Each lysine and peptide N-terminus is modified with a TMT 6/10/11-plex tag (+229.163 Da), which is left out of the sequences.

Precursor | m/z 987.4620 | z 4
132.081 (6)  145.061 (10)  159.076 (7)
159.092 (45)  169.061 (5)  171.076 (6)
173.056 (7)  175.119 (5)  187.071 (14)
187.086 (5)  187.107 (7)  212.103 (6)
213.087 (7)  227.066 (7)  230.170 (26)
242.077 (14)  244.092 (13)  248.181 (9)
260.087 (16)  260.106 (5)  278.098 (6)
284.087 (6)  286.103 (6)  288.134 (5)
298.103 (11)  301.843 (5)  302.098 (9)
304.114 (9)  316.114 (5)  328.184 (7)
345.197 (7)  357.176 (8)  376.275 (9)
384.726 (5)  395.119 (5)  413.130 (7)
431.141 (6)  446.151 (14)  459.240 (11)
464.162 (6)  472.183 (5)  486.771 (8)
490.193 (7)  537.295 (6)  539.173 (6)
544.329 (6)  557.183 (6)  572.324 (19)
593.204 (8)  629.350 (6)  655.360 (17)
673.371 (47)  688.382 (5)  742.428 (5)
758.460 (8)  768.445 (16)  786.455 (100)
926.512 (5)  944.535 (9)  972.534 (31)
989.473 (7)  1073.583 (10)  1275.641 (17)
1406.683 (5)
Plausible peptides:
#1 DNLTLWTSDM[Oxidation]QTEGEDSQKDQLQDVEGEDGS with an M+2 precursor 85%
Elemental formula: C156[13C]8H256N40[15N]2O68S
Calculated mass: 3943.7795 Da
Explained intensity: 76%
Bond coverage: 11 of 30
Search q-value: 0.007
Protein: 14-3-3 protein epsilon (A0A977THL8)
Order taken from the database: S8-D9, M10-V25, G27-E28, D29-S31
Annotation:
132.081 (6)[none]  145.061 (10)[y2-18]  159.076 (7)[int EG-28]
159.092 (45)[imm W]  169.061 (5)[int EG-18]  171.076 (6)[none]
173.056 (7)[int DG]  175.119 (5)[none]  187.071 (14)[int EG]
187.086 (5)[none]  187.107 (7)[none]  212.103 (6)[none]
213.087 (7)[none]  227.066 (7)[none]  230.170 (26)[intact tag]
242.077 (14)[none]  244.092 (13)[int DQ]  248.181 (9)[none]
260.087 (16)[y3-18]  260.106 (5)[none]  278.098 (6)[y3]
284.087 (6)[int GED-18]  286.103 (6)[int TSD-18]  288.134 (5)[int WT]
298.103 (11)[int EGE-18]  301.843 (5)[none]  302.098 (9)[int GED]
304.114 (9)[int TSD]  316.114 (5)[int EGE]  328.184 (7)[none]
345.197 (7)[b1]  357.176 (8)[int DQL]  376.275 (9)[none]
384.726 (5)[none]  395.119 (5)[none]  413.130 (7)[none]
431.141 (6)[int EGED]  446.151 (14)[y5-18]  459.240 (11)[b2]
464.162 (6)[y5]  472.183 (5)[none]  486.771 (8)[none]
490.193 (7)[int WTSD]  537.295 (6)[none]  539.173 (6)[none]
544.329 (6)[a3]  557.183 (6)[none]  572.324 (19)[b3]
593.204 (8)[y6]  629.350 (6)[none]  655.360 (17)[b4-18]
673.371 (47)[b4]  688.382 (5)[int DSQK]  742.428 (5)[none]
758.460 (8)[a5]  768.445 (16)[b5-18]  786.455 (100)[b5]
926.512 (5)[none]  944.535 (9)[a6]  972.534 (31)[b6]
989.473 (7)[none]  1073.583 (10)[b7]  1275.641 (17)[b9]
1406.683 (5)[none]

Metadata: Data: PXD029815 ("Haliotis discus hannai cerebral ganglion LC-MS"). Sample source (organism): Haliotis discus hannai. The sample: run type: fraction series; material: cerebral ganglion; time of day: 00:00 (group D) and 12:00 (group L) mixed in TMT set. The enzyme used for digestion was trypsin. The peptide ions were fragmented by HCD; the mass spectrometer was LTQ FT.